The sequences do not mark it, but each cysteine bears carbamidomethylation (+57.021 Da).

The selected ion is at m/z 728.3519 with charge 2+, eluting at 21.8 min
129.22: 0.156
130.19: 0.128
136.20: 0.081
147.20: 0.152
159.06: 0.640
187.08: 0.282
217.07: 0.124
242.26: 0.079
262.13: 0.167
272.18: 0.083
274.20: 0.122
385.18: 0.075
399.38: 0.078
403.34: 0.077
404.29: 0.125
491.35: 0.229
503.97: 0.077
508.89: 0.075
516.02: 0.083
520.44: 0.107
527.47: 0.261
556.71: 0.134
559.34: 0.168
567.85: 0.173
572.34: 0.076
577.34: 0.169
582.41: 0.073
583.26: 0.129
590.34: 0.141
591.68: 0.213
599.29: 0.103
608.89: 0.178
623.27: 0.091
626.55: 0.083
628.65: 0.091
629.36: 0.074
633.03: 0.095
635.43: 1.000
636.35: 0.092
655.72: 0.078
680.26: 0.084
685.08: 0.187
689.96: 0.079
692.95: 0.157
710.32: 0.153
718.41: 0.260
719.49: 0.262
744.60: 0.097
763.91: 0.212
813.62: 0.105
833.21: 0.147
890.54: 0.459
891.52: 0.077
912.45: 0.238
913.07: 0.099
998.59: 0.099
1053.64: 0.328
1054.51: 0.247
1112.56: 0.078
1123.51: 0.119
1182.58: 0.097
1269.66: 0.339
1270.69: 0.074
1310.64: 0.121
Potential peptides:
#1 SVSEYGDKVSAADK (0.99)
Intensity explained: 58%; From protein: Chaperone protein DnaK (dnaK, A9W6R7); Residues: 544-557; Neutral mass: 1454.689 Da; Order taken from the database: none
What each peak is: 129.22 (y1-H2O) | 136.20 (Y immonium) | 147.20 (y1) | 159.06 (a2) | 187.08 (b2) | 262.13 (y2) | 274.20 (b3) | 385.18 (b4-H2O) | 403.34 (b4) | 404.29 (y4) | 491.35 (y5) | 527.47 (y10++) | 572.34 (y6-H2O) | 590.34 (y6) | 623.27 (b6) | 635.43 (y12++) | 685.08 (y13++) | 718.41 (y7) | 719.49 (p-H2O++) | 890.54 (y9) | 891.52 (y9 13C) | 1053.64 (y10) | 1054.51 (y10 13C) | 1123.51 (b11) | 1182.58 (y11) | 1269.66 (y12) | 1270.69 (y12 13C)

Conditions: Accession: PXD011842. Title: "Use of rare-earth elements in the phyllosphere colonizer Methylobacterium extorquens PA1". The sample was obtained from Methylorubrum extorquens PA1. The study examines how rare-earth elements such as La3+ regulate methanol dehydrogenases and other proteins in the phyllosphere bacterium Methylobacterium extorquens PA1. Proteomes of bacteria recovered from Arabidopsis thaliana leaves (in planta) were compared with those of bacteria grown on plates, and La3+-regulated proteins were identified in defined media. Recorded for this sample: strain: PA1; material: bacterial cells. Proteolysis was carried out with trypsin. MS/MS on Orbitrap Fusion, fragmentation by HCD. Fragment tolerance: 0.5 m/z.